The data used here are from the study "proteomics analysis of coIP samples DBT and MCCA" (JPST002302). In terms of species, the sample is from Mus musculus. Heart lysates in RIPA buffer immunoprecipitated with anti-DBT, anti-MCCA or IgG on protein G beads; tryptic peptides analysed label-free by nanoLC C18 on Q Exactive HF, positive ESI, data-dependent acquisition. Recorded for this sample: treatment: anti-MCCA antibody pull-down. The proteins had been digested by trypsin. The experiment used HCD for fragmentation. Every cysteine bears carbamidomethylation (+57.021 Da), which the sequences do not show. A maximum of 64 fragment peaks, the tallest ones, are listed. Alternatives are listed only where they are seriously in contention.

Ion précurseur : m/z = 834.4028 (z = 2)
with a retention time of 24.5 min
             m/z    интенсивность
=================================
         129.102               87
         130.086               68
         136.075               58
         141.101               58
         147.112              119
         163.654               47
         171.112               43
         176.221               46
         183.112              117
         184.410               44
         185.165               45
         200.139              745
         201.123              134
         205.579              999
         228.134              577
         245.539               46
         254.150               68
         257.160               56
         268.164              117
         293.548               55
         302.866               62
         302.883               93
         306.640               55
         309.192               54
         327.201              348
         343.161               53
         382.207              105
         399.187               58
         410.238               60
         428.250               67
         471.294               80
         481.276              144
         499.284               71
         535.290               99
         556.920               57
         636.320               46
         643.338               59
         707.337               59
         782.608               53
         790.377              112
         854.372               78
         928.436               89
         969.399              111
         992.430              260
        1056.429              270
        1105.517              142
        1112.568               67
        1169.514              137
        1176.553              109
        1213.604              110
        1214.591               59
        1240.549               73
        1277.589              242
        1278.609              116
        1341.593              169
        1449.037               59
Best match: NLVTALSDM[Oxidation]GDM[Oxidation]LQK
Match probability: 99%
Not ruled out: none in contention
PTMs: oxidation on M9 and oxidation on M12 | Monoisotopic mass: 1666.7906 Da | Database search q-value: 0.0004
Identified fragments: {"a2": 200.139, "b2": 228.134, "b3": 327.201, "y9": 1056.429, "y9-CH4SO": 992.430, "y12": 1341.593, "b5-H2O": 481.276, "y10-CH4SO": 1105.517, "y10": 1169.514, "internal VT": 201.123, "y1": 147.112, "internal VT-H2O": 183.112, "y7-CH4SO": 790.377, "y8": 969.399, "y11-CH4SO": 1176.553, "y4": 535.290, "y1-H2O": 129.102, "a5": 471.294, "y7": 854.372, "y11": 1240.549, "b5": 499.284, "y1-NH3": 130.086, "b4": 428.250, "b4-H2O": 410.238, "y6-CH4SO": 643.338, "y6": 707.337, "y2-H2O": 257.160, "b3-H2O": 309.192}